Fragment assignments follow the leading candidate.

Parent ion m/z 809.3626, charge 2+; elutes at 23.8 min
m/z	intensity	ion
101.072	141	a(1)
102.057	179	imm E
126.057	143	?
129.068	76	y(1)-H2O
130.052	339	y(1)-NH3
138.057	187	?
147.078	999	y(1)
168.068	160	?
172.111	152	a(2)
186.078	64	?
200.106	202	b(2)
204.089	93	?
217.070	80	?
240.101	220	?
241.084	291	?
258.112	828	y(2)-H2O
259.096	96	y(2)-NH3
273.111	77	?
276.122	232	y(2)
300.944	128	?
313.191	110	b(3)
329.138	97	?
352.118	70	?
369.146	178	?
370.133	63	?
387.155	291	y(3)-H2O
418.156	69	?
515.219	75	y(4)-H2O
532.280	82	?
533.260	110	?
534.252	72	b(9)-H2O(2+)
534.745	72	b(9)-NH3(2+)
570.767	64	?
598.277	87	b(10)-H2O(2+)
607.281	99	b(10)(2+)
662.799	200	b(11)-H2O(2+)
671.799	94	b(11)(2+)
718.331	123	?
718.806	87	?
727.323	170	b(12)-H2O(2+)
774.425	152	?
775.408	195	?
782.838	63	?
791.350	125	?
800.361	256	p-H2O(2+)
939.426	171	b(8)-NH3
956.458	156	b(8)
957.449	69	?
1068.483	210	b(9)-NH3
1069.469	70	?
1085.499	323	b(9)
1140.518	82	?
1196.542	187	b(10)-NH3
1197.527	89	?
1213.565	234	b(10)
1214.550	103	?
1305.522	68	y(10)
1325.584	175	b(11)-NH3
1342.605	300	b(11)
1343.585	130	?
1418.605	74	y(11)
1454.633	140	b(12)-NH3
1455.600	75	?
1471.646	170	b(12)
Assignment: QAIERDNEEQEEQ
Match probability: 0.99
Monoisotopic mass: 1616.6914 Da | Precursor mass error: +11.9 ppm | Bonds covered: 7 of 12 | Measured neutral mass: 1616.711 Da

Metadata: The sample: material: bacterial cells; medium: meat simulation medium; time: exponential growth phase. Enzymatic digestion was performed using trypsin. How were the spectra acquired? On Q Exactive HF-X, using HCD.